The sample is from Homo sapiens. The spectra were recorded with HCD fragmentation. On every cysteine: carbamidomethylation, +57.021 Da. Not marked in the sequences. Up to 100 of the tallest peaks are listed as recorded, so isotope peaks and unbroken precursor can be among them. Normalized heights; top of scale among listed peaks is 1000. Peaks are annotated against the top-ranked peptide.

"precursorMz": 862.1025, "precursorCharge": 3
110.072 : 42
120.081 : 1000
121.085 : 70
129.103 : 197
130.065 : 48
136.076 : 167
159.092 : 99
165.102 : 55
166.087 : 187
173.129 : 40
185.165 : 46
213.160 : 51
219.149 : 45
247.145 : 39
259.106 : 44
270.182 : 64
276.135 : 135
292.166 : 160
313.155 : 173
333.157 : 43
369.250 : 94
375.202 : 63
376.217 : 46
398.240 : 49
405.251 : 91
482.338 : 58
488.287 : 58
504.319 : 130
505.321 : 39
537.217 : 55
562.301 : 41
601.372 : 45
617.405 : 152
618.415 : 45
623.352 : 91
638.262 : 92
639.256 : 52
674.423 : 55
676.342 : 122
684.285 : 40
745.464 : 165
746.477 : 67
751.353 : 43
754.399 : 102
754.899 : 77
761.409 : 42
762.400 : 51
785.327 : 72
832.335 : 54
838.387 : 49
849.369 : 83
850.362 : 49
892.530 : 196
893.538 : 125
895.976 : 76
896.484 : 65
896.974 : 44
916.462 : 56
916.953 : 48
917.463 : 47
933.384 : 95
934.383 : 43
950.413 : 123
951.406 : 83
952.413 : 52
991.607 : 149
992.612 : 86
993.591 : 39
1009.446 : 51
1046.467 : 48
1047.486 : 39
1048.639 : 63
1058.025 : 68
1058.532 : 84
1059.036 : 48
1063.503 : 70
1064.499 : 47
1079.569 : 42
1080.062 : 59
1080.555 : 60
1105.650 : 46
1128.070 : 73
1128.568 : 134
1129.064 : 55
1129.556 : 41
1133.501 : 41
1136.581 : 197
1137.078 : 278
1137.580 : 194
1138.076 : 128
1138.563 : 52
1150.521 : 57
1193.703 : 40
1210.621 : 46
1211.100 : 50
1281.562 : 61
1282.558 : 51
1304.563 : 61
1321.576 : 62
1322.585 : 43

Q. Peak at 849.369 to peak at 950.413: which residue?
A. The spacing of 101.044 matches threonine (T), whose residue mass is 101.048.

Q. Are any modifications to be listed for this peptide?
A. Negative.

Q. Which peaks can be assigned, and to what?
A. immonium F at 120.081; b23^2+ isotope at 1137.078; b23^2+ at 1136.581; b8 at 892.530; b23^2+ 2nd isotope at 1137.580; y1 at 166.087; y2 at 313.155; immonium Y at 136.076; b7 at 745.464; b2 at 292.166; b5 at 617.405; b9 at 991.607; internal-GAF at 276.135; b23-17^2+ isotope at 1128.568; b4 at 504.319; b23^2+ 3rd isotope at 1138.076; b8 isotope at 893.538; y8 at 950.413; y8-17 at 933.384; y5-17 at 638.262; b13-18^2+ at 623.352; b3 at 405.251; b9 isotope at 992.612; y7 at 849.369; b23-17^2+ at 1128.070; y9 at 1063.503; immonium F isotope at 121.085; internal-VLG at 270.182; internal-GAFV at 375.202; b10 at 1048.639; y12 at 1321.576; y12-17 at 1304.563; b22^2+ 2nd isotope at 1080.555; b22^2+ isotope at 1080.062; y10 at 1150.521; b6 at 674.423; b23-17^2+ 2nd isotope at 1129.064; y7-17 at 832.335; y23-17^2+ at 1138.563; internal-LV at 213.160; y24^2+ at 1211.100; y17-17^2+ at 838.387; y9-17 at 1046.467; y9 isotope at 1064.499; internal-LV-28 at 185.165; b11 at 1105.650; internal-FV-28 at 219.149; internal-GNS at 259.106; y12 isotope at 1322.585; y8-17 isotope at 934.383; b22^2+ at 1079.569; b16^2+ at 761.409; immonium H at 110.072; b23-17^2+ 3rd isotope at 1129.556; y10-17 at 1133.501; b4 isotope at 505.321; internal-FV at 247.145

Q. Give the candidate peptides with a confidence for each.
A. YKLVLGAFVGGSAGNSLTGHNNNFF
Conf.: 99%
Alternatives: none in contention

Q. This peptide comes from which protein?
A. Ficolin-1 (FCN1, O00602), residues 232 to 256.

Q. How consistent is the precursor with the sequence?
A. The calculated m/z comes out at 862.1030, for an error of -0.5 ppm.